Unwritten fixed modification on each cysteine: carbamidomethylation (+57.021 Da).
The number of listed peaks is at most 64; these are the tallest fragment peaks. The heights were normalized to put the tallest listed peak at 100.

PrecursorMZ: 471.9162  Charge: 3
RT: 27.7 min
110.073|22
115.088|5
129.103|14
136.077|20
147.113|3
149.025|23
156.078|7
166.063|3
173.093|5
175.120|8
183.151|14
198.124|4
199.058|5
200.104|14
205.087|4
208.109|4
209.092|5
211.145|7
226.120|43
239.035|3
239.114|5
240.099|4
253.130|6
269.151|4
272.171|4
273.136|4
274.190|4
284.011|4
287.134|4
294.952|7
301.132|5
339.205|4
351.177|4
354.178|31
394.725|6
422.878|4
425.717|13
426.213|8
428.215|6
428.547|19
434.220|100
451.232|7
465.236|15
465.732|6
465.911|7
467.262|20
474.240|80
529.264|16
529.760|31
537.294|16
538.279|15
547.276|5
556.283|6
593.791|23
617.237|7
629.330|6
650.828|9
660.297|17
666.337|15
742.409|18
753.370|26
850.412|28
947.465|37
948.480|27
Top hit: LPQQPPSEQRPH
Match probability: 0.99
Alternative assignments: nothing close
Modifications: none | Precursor error: +7.6 ppm | Intensity explained: 66% | Cleavages seen: 10 of 11 | Source protein: Major facilitator superfamily domain-containing protein 3 (MFSD3, Q96ES6) | Protein positions: 190-201 | Protein's organism: Homo sapiens | Order not shown by the fragments: Q9-R10
Labelled peaks:
y11³⁺ 434.220
y8²⁺ 474.240
PQ internal 226.120
y8 947.465
PQQ internal 354.178
y9-NH3²⁺ 529.760
y7 850.412
y6 753.370
y10-NH3²⁺ 593.791
Imm-H 110.073
b4 467.262
y9-H2O²⁺ 529.264
y4 537.294
y5 666.337
y8-H2O²⁺ 465.236
a2 183.151
y7²⁺ 425.717
y11²⁺ 650.828
b2 211.145
precursor-H2O³⁺ 465.911
y1 156.078
PQQP internal 451.232
y2 253.130
y8-NH3²⁺ 465.732
b3 339.205
y4²⁺ 269.151
PQ-CO internal 198.124

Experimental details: In terms of species, the sample is from Homo sapiens. Dissociation method: HCD.